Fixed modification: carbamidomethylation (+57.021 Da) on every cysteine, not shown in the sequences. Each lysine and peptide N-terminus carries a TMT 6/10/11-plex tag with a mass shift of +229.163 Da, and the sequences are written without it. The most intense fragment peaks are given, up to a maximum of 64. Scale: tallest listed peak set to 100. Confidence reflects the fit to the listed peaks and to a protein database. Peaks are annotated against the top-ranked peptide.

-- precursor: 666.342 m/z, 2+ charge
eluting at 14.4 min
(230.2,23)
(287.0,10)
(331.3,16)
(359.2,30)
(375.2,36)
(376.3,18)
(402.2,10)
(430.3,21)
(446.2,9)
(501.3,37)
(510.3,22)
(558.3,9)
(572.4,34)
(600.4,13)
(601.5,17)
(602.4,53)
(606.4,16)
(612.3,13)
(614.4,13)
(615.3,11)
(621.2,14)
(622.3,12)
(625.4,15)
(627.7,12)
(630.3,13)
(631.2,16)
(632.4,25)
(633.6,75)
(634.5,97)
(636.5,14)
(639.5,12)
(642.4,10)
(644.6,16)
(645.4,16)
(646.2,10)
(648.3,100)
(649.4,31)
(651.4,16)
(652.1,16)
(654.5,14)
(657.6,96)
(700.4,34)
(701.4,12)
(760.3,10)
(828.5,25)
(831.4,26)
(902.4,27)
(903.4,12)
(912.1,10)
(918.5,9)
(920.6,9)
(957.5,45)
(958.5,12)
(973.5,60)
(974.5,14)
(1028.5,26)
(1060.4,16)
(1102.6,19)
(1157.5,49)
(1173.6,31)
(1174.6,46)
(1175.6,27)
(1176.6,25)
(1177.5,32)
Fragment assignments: a1 331.3, b1 359.2, y3 375.2, a2 402.2, b2 430.3, b3 501.3, b4 572.4, y5 632.4, parent-H2O^2+ 657.6, b5 700.4, b5 M+1 701.4, y6 760.3, b6 828.5, y7 831.4, y8 902.4, y8 M+1 903.4, b7 957.5, b7 M+1 958.5, y9 973.5, y9 M+1 974.5, b8 1028.5, b9 1157.5
Possible sequences:
1. EAAAQQEAER, 99%
Modifications: only the fixed ones | Calculated mass: 1330.6680 Da | Matched intensity: 41% | Bonds covered: 9 of 9 | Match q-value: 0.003 | From protein: TBC1 domain family member 20 (Tbc1d20, Q9D9I4) | Protein's organism: Mus musculus | Observed mass: 1330.669 Da

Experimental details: The sample is from Mus musculus. Digestion protease: trypsin. Acquisition: CID on Orbitrap Fusion Lumos. Fragment tolerance: 0.5 m/z.